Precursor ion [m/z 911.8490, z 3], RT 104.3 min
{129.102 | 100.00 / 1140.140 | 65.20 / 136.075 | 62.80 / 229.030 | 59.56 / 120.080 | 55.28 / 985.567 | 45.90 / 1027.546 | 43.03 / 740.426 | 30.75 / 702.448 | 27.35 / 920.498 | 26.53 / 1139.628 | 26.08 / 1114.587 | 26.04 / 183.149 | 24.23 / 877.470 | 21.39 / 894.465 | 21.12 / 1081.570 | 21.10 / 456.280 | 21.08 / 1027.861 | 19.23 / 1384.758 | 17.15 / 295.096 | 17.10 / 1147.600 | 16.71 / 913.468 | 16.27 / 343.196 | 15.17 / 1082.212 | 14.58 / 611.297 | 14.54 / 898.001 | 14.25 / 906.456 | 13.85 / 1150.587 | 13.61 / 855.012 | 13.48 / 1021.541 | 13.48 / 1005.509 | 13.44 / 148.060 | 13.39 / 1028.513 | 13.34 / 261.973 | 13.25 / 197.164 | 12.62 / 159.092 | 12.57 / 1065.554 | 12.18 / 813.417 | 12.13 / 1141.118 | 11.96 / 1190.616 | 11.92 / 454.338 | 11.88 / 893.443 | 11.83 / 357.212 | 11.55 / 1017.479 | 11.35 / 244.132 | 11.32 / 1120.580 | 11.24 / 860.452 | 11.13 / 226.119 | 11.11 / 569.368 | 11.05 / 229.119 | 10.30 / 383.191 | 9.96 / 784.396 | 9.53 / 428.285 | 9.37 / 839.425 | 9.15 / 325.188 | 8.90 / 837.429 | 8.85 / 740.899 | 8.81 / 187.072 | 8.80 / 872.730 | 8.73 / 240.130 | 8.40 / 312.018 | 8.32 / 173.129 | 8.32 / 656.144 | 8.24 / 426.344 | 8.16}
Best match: KDIVPGDIVEIAVGDKVPADIRLTSI
Match probability: 0.60
Precursor neutral mass: 2732.525 Da
Peak annotations:
702.448: y(6)+
985.567: y(9)+
1384.758: y(13)+
1139.628: y(22)++
244.132: b(2)+
357.212: b(3)+
456.280: b(4)+
226.119: b(2)-H2O+
920.498: b(9)-NH3+
428.285: a(4)+

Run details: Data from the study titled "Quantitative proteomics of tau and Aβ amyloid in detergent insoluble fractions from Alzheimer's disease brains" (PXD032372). Biological source: Homo sapiens. Sample conditions: material: frontal cortex; clinical group: Alzheimer's disease. Digestion was done with Lys-N. Instrument used: Orbitrap Eclipse. Fragmentation used: HCD.